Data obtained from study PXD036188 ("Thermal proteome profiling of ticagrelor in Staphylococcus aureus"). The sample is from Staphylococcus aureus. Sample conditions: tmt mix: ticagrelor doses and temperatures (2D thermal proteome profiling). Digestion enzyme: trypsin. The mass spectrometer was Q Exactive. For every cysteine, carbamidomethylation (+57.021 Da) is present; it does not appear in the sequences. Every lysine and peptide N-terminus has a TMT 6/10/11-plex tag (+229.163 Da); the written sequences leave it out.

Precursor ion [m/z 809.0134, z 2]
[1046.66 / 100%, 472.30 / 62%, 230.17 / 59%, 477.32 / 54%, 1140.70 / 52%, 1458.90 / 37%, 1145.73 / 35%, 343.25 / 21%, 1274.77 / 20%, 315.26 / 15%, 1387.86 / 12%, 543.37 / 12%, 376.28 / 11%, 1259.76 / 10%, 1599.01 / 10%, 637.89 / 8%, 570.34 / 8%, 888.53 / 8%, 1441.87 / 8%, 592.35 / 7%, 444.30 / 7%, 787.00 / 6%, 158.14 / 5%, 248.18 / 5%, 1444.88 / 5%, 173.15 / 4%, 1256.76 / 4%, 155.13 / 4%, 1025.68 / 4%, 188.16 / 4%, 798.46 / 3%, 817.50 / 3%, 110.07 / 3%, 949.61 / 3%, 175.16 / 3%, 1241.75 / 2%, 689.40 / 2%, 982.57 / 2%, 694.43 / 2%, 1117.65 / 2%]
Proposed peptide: IEVPKDTK, secure
Chemical formula: C65[13C]12H132N13[15N]3O20
Precursor mass error: +0.3 ppm
Bond coverage: 7 of 7
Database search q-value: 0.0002
Organism: Staphylococcus aureus
Ion assignments:
230.17: intact tag
315.26: a_1
343.25: b_1
376.28: y_1
444.30: a_2
472.30: b_2
477.32: y_2
543.37: a_3
570.34: int. PKD
592.35: y_3
637.89: y_7^2
949.61: y_4
1025.68: b_5
1046.66: y_5
1140.70: b_6
1145.73: y_6
1241.75: b_7
1256.76: y_7-18
1274.77: y_7